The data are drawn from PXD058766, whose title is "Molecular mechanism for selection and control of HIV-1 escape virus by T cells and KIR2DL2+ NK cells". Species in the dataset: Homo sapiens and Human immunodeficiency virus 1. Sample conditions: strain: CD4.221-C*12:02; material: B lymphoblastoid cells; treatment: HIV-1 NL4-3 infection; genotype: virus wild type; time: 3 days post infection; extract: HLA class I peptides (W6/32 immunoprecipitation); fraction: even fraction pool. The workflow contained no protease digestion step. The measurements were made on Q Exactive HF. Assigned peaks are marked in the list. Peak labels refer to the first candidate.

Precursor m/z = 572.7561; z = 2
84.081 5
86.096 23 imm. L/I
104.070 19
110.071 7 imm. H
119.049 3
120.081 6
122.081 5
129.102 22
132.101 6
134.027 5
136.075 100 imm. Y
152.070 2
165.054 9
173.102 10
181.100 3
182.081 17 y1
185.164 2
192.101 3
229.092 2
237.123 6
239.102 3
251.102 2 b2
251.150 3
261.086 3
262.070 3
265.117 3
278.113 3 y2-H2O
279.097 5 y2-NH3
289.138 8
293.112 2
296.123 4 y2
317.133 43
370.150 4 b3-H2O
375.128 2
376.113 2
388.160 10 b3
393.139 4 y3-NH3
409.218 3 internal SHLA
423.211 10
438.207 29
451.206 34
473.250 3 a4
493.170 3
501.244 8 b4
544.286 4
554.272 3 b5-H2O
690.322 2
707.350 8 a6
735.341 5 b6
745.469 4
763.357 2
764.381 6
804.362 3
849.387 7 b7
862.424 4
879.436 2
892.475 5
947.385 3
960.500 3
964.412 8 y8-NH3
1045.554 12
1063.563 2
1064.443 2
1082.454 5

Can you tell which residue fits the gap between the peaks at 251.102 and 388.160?
The gap amounts to 137.058; the matching residue is histidine (H) at residue mass 137.059.

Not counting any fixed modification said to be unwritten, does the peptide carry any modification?
No modifications to list.

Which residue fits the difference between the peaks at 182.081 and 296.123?
The spacing of 114.042 matches asparagine (N), whose residue mass is 114.043.

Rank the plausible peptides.
1. YSHLAYNNY 0.99

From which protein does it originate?
SWI/SNF-related matrix-associated actin-dependent regulator of chromatin subfamily E member 1 (SMARCE1, Q969G3, Homo sapiens), residues 31 to 39.

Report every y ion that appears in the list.
y1 and y2.